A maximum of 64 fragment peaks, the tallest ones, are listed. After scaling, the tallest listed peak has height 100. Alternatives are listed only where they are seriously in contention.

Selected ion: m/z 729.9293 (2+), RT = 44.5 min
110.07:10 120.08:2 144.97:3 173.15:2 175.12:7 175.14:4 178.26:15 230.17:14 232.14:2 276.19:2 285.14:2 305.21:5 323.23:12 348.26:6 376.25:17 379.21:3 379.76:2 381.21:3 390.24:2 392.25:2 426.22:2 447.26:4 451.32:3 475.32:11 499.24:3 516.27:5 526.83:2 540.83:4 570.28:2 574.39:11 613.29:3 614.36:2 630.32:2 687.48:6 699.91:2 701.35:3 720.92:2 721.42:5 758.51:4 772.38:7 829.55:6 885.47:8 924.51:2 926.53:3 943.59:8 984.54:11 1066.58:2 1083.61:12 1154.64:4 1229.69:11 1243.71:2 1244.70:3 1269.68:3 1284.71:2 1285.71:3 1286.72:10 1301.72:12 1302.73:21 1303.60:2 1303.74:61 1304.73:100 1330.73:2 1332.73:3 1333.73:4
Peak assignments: 175.12 (y1 +R), 232.14 (y2 +G), 379.21 (y3 +F), 516.27 (y4 +H), 630.32 (y5 +N), 701.35 (y6 +A), 772.38 (y7 +A), 885.47 (y8 +L), 984.54 (y9 +V), 1083.61 (y10 +V), 376.25 (b1 +[TMTpro]-A), 475.32 (b2 +V), 574.39 (b3 +V), 687.48 (b4 +L), 758.51 (b5 +A), 829.55 (b6 +A), 943.59 (b7 +N), 540.83 (b8^2 +H), 614.36 (b9^2 +F), 499.24 (y4-NH3), 613.29 (y5-NH3), 1066.58 (y10-NH3), 348.26 (a1), 720.92 (p-H2O^2), 721.42 (p-NH3^2), 110.07 (Imm-H), 120.08 (Imm-F), 305.21 (whole tag)
Best match: [TMTpro]-AVVLAANHFGR, almost certain, 99%
Mods: a TMTpro tag on the N-terminus
Formula: C60[13C]7H108N18[15N]2O16
Calculated mass: 1457.8428 Da
Error: +0.9 ppm
Intensity explained: 34%
Cleavages seen: 10 of 10
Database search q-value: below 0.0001
Source protein: NAD(P) transhydrogenase, mitochondrial (Nnt, Q61941)
Residues: 203-213
Taxon: Mus musculus
Residues whose order the peaks leave open: none

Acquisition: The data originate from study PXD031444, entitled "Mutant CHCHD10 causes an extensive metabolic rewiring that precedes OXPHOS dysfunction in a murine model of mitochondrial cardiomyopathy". Sample from Mus musculus. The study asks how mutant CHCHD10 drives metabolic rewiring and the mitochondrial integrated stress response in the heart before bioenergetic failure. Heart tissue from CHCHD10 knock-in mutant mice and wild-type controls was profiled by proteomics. Experimental condition: material: heart. Protease: trypsin. The spectra come from Orbitrap Fusion Lumos, and fragmentation was by HCD.